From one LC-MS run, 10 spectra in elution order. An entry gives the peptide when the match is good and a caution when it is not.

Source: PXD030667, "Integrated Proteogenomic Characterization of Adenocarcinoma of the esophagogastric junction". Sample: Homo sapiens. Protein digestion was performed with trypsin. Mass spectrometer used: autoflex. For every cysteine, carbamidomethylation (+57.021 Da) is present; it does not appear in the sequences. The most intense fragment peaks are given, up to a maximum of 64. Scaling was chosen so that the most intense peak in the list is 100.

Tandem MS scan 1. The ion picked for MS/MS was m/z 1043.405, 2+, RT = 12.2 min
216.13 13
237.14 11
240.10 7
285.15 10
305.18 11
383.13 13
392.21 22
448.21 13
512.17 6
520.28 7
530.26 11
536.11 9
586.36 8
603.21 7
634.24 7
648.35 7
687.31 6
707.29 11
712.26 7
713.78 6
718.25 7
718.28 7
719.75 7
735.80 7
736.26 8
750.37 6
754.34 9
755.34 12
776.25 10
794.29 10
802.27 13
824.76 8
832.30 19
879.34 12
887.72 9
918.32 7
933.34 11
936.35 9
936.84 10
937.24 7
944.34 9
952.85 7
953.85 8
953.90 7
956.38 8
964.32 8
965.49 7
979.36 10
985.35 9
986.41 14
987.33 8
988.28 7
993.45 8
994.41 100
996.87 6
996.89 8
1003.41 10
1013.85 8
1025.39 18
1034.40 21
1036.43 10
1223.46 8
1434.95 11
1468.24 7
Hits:
1. SKS[Phospho]YSTDDEEDTQQSTGK (70%)
2. S[Phospho]KSYSTDDEEDTQQSTGK (15%)
3. SKSYS[Phospho]TDDEEDTQQSTGK (5%)
Positional isomers that this scan does not fully resolve.
Neutral mass: 2084.795 Da
Assigned peaks, assuming the first: b2 = 216.13 | y3 = 305.18 | b3 = 383.13 | y4 = 392.21 | b4-H3PO4 = 448.21 | y5 = 520.28 | y13-H2O²⁺ = 718.28 | b12²⁺ = 719.75 | b16-NH3²⁺ = 933.34 | b8 = 964.32 | y9 = 993.45 | prec-H3PO4²⁺ = 994.41 | prec-H2O²⁺ = 1034.40

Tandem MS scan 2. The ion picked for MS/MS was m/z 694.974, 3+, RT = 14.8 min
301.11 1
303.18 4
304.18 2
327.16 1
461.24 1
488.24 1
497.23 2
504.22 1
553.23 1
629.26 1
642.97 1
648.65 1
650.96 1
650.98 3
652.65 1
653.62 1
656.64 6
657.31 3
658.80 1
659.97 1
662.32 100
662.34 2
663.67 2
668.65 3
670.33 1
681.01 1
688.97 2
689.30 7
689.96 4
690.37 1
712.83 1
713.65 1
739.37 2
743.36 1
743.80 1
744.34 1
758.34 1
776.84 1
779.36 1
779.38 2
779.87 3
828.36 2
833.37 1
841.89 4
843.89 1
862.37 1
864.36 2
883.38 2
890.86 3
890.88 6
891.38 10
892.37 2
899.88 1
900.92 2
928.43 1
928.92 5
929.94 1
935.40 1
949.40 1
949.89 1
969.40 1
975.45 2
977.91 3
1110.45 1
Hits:
1. KGNEAVAS[Phospho]RDLSENNDQR (98%)
Mods: phosphorylation on S8
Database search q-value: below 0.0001
Neutral mass: 2081.900 Da
Assigned peaks: y2 = 303.18 | b7-NH3²⁺ = 327.16 | y8²⁺ = 488.24 | b9²⁺ = 497.23 | y5-NH3 = 629.26 | prec-H3PO4³⁺ = 662.32 | b13-H3PO4²⁺ = 670.33 | prec-H2O³⁺ = 688.97 | prec-NH3³⁺ = 689.30 | b8-H3PO4 = 739.37 | y13-H3PO4²⁺ = 743.36 | b15²⁺ = 833.37 | b16-H3PO4²⁺ = 841.89 | y7 = 862.37 | y15-H2O²⁺ = 883.38 | b16²⁺ = 890.88 | b16²⁺ iso1 = 891.38 | y15²⁺ = 892.37 | y17-H3PO4²⁺ = 928.92 | y16²⁺ = 949.40 | y17-NH3²⁺ = 969.40 | y8 = 975.45 | y17²⁺ = 977.91

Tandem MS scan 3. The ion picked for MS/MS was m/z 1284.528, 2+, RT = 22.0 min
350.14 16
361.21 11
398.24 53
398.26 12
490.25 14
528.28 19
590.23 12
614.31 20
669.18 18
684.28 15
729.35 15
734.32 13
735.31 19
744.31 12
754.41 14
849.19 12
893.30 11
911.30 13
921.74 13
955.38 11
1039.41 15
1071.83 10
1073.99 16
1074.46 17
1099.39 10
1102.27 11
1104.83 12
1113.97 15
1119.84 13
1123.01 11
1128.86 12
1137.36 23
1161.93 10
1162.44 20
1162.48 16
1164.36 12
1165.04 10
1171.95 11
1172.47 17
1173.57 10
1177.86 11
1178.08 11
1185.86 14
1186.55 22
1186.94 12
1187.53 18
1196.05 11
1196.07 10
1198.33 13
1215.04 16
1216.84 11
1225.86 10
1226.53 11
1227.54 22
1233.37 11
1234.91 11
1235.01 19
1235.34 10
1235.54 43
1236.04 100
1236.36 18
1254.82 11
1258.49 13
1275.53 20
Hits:
1. KPDGVKESTES[Phospho]S[Phospho]NTTIEDEDVK (15%)
2. KPDGVKES[Phospho]TES[Phospho]SNTTIEDEDVK (10%)
3. KPDGVKES[Phospho]TESS[Phospho]NTTIEDEDVK (10%)
4. KPDGVKEST[Phospho]ESS[Phospho]NTTIEDEDVK (5%)
Positional isomers that this scan does not fully resolve.
Neutral mass: 2567.041 Da
Assigned peaks, assuming the first: y3 = 361.21 | y4 = 490.25 | y6 = 734.32 | b7 = 754.41 | b20²⁺ = 1161.93 | b20²⁺ iso1 = 1162.44 | b21-H3PO4²⁺ = 1162.48 | y20²⁺ = 1171.95 | prec-H3PO4²⁺ = 1235.54 | prec-H3PO4²⁺ iso1 = 1236.04 | prec-H2O²⁺ = 1275.53

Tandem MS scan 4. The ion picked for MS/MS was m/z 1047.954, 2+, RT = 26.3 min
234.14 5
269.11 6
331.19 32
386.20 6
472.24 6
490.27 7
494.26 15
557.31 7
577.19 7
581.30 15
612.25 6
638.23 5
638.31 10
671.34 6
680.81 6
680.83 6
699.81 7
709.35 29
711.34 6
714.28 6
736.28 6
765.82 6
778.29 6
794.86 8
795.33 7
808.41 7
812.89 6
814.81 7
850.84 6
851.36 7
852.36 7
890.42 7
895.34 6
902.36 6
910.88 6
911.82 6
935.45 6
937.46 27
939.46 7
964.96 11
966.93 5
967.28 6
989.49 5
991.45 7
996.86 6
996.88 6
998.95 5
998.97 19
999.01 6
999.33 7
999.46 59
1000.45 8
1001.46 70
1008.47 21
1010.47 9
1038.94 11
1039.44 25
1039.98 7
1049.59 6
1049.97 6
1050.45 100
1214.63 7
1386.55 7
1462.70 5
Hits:
1. IYDGGART[Phospho]EDEVQSYPSK (95%)
Mods: phosphorylation on T8
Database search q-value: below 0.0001
Neutral mass: 2093.893 Da
Assigned peaks: y2 = 234.14 | y3 = 331.19 | y4 = 494.26 | y5 = 581.30 | y6 = 709.35 | y13²⁺ = 795.33 | y7 = 808.41 | y15²⁺ = 852.36 | y8 = 937.46 | prec-H3PO4²⁺ = 998.97 | prec-H2O²⁺ = 1038.94 | prec-NH3²⁺ = 1039.44 | b12 = 1386.55

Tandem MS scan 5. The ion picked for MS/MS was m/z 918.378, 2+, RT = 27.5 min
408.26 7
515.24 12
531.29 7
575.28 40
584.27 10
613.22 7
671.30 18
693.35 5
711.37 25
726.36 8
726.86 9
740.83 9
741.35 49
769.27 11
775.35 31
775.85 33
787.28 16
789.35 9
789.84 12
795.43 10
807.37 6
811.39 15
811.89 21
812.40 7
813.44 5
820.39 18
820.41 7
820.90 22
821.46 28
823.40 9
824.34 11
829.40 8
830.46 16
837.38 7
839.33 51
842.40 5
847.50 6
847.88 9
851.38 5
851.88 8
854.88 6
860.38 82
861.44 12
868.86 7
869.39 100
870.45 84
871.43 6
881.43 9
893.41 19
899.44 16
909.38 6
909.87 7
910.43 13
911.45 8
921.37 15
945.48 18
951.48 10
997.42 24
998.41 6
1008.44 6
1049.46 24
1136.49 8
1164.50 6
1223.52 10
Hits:
1. TSS[Phospho]KESSPIPS[Phospho]PTSDR (85%)
Mods: phosphorylation on S3 and phosphorylation on S11
Neutral mass: 1834.741 Da
Assigned peaks: b5-H3PO4 = 515.24 | y5 = 575.28 | b5 = 613.22 | y13²⁺ = 740.83 | y7-H3PO4 = 741.35 | b7-H2O = 769.27 | y14-H3PO4²⁺ = 775.35 | y14-H3PO4²⁺ iso1 = 775.85 | b7 = 787.28 | y14²⁺ = 824.34 | y7 = 839.33 | prec-H3PO4²⁺ = 869.39 | b9-H3PO4 = 899.44 | prec-H2O²⁺ = 909.38 | prec-NH3²⁺ = 909.87 | y9-H3PO4 = 951.48 | b9 = 997.42 | y9 = 1049.46 | y10 = 1136.49 | y11 = 1223.52

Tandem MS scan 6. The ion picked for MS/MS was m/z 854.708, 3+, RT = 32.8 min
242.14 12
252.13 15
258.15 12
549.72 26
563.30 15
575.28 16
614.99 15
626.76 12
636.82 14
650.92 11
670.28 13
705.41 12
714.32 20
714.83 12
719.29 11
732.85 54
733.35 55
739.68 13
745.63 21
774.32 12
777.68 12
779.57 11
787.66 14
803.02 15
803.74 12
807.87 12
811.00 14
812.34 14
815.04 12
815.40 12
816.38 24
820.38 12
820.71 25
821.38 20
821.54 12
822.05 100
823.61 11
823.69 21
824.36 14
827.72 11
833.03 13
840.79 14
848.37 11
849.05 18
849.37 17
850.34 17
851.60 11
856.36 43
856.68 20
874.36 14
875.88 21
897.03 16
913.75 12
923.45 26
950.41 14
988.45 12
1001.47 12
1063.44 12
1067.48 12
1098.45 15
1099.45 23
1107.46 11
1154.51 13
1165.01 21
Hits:
1. RTSY[Phospho]EPFHPGPSPVDHDSLESK (85%)
2. RTS[Phospho]YEPFHPGPSPVDHDSLESK (5%)
Positional isomers that this scan does not fully resolve.
Mods: phosphorylation on Y4
Neutral mass: 2561.102 Da
Assigned peaks, assuming the first: b2 = 258.15 | b8²⁺ = 549.72 | y5 = 563.30 | b10²⁺ = 626.76 | y14²⁺ = 732.85 | b14-H2O²⁺ = 807.87 | y7 = 815.40 | prec-H3PO4³⁺ = 822.05 | prec-NH3³⁺ = 849.05 | b15²⁺ = 874.36 | y17²⁺ = 923.45 | b8 = 1098.45 | b20²⁺ = 1165.01

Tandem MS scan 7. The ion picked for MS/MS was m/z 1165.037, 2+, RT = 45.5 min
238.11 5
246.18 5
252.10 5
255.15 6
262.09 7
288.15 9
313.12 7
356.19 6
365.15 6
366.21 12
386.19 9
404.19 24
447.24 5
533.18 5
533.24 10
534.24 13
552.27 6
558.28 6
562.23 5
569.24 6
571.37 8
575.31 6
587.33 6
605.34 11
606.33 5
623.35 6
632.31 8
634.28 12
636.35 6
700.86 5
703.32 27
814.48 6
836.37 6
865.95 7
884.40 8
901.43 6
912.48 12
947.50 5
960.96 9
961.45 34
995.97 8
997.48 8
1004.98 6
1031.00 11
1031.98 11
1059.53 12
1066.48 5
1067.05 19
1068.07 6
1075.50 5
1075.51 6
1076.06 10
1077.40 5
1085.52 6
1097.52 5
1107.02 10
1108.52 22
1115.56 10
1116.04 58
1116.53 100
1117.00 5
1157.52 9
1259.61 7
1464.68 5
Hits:
1. VAAS[Phospho]PKS[Phospho]PTAALNESLVECPK (70%)
2. VAAS[Phospho]PKSPT[Phospho]AALNESLVECPK (25%)
Positional isomers that this scan does not fully resolve.
Neutral mass: 2328.059 Da
Assigned peaks, assuming the first: y3 = 404.19 | y4 = 533.24 | b11-H2O²⁺ = 562.23 | y5 = 632.31 | b7-H3PO4 = 703.32 | b9-H3PO4 = 901.43 | y17²⁺ = 960.96 | y8 = 961.45 | y19-H3PO4²⁺ = 1031.00 | y9 = 1075.51 | prec-H3PO4²⁺ = 1116.04 | prec-H3PO4²⁺ iso1 = 1116.53 | y11 = 1259.61

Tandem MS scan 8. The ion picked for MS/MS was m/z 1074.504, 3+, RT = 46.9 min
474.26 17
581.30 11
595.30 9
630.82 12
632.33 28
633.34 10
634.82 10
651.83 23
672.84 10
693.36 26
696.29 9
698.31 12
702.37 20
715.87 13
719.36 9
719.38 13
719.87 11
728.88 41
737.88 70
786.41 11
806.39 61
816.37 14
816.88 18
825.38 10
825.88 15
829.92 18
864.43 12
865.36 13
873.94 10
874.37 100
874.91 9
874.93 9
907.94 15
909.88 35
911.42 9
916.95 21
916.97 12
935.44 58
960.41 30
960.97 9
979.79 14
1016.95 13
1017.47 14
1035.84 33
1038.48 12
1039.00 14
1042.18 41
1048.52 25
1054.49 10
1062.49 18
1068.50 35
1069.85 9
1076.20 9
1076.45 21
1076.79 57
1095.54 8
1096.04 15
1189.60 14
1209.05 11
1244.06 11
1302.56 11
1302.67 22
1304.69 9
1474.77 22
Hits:
1. GTQGPEQQHLLITAPSSSSSS[Phospho]LESSASALDR (40%)
2. GTQGPEQQHLLITAPSSSSS[Phospho]SLESSASALDR (35%)
3. GTQGPEQQHLLITAPSSSS[Phospho]SSLESSASALDR (15%)
Positional isomers that this scan does not fully resolve.
Neutral mass: 3220.490 Da
Assigned peaks, assuming the first: y4 = 474.26 | b11²⁺ = 595.30 | y6 = 632.33 | b12²⁺ = 651.83 | b13-H2O²⁺ = 693.36 | b7 = 698.31 | b13²⁺ = 702.37 | y7 = 719.36 | b14-H2O²⁺ = 728.88 | b14²⁺ = 737.88 | b15²⁺ = 786.41 | y8 = 806.39 | y17-H3PO4²⁺ = 825.38 | y17-H3PO4²⁺ iso1 = 825.88 | b16²⁺ = 829.92 | b17-H2O²⁺ = 864.43 | y17-H2O²⁺ = 865.36 | y17²⁺ = 874.37 | b18-H2O²⁺ = 907.94 | y18²⁺ = 909.88 | y19-H3PO4²⁺ = 911.42 | b18²⁺ = 916.95 | y9 = 935.44 | y19²⁺ = 960.41 | y20²⁺ = 1016.95 | b21-H3PO4²⁺ = 1038.48 | y10 = 1048.52 | prec-H2O³⁺ = 1068.50 | b11 = 1189.60 | y12 = 1302.56 | b12 = 1302.67 | b14 = 1474.77

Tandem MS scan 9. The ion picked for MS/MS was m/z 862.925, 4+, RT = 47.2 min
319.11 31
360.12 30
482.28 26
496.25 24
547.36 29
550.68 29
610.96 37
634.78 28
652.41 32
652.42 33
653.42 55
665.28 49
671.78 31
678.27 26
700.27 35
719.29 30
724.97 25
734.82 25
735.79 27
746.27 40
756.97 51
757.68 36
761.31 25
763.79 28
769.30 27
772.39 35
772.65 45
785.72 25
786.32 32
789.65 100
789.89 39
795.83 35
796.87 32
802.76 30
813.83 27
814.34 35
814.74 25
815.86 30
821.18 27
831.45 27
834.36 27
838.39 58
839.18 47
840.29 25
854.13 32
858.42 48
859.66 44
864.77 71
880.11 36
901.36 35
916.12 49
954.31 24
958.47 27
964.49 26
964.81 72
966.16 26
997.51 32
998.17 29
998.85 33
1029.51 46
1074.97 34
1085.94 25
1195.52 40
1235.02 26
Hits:
1. VPS[Phospho]PPPTGDDGGGGGREETPTEGGALSLKPGLPIR (40%)
2. VPSPPPTGDDGGGGGREET[Phospho]PTEGGALSLKPGLPIR (10%)
3. VPSPPPT[Phospho]GDDGGGGGREETPTEGGALSLKPGLPIR (5%)
Positional isomers that this scan does not fully resolve.
Neutral mass: 3447.671 Da
Assigned peaks, assuming the first: y10²⁺ = 547.36 | y6 = 652.41 | y25³⁺ = 802.76 | prec-H2O⁴⁺ = 858.42 | y30³⁺ = 964.49 | b22²⁺ = 1085.94 | b26²⁺ = 1235.02

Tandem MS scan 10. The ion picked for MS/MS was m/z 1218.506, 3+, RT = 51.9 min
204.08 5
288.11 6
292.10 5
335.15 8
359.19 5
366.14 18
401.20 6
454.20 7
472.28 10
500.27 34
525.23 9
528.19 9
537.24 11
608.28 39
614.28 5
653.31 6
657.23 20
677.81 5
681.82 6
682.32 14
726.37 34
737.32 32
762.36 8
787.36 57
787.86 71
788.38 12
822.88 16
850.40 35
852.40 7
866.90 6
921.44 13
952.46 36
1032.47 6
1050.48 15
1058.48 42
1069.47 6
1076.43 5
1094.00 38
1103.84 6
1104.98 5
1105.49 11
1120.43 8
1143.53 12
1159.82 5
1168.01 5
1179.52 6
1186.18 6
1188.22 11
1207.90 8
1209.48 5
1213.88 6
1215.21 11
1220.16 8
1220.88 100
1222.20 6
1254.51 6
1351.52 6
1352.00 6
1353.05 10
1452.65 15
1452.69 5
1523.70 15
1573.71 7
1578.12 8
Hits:
1. VTDALPEPEPPGAMAAS[Phospho]EDEEEEEEALEAM[Oxidation]QSR (90%)
Mods: phosphorylation on S17 and oxidation on M30
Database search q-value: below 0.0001
Neutral mass: 3652.496 Da
Assigned peaks: TDAL internal = 401.20 | a5 = 472.28 | b5 = 500.27 | y4 = 537.24 | y5 = 608.28 | b7 = 726.37 | y6 = 737.32 | y7 = 850.40 | y8 = 921.44 | b9 = 952.46 | y9-H2O = 1032.47 | y9 = 1050.48 | y10 = 1179.52 | y24²⁺ = 1351.52